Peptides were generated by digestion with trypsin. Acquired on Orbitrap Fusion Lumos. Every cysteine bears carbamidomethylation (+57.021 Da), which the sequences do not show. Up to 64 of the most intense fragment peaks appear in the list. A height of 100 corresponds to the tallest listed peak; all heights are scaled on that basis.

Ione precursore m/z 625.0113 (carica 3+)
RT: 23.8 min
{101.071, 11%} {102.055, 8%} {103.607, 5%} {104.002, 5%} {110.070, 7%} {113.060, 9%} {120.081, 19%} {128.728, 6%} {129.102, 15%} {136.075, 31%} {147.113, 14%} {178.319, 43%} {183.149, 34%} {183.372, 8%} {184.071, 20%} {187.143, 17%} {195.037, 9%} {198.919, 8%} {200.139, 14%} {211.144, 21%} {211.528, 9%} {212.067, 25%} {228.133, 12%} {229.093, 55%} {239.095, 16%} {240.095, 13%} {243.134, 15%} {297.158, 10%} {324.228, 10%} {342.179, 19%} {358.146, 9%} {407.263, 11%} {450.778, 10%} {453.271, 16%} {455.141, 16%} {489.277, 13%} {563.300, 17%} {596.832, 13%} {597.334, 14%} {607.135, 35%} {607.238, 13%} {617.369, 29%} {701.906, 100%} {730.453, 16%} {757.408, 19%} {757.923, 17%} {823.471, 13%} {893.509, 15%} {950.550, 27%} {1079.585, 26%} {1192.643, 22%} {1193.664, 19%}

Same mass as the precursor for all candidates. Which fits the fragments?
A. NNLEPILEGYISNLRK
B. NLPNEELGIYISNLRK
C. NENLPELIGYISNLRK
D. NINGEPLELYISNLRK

The answer is NNLEPILEGYISNLRK, option A.

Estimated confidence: 0.99
Fragment ions: E immonium = 102.055 | y1-H2O = 129.102 | Y immonium = 136.075 | y1 = 147.113 | int. PI-CO = 183.149 | y3-NH3^2+ = 200.139 | int. PI = 211.144 | b2-NH3 = 212.067 | int. NL = 228.133 | b2 = 229.093 | int. LE = 243.134 | int. PIL = 324.228 | b3 = 342.179 | int. LEPI = 453.271 | y10^2+ = 596.832 | y10^2+ M+1 = 597.334 | y5 = 617.369 | y12^2+ = 701.906 | y6 = 730.453 | y13-H2O^2+ = 757.408 | y13-NH3^2+ = 757.923 | y7 = 893.509 | y8 = 950.550 | y9 = 1079.585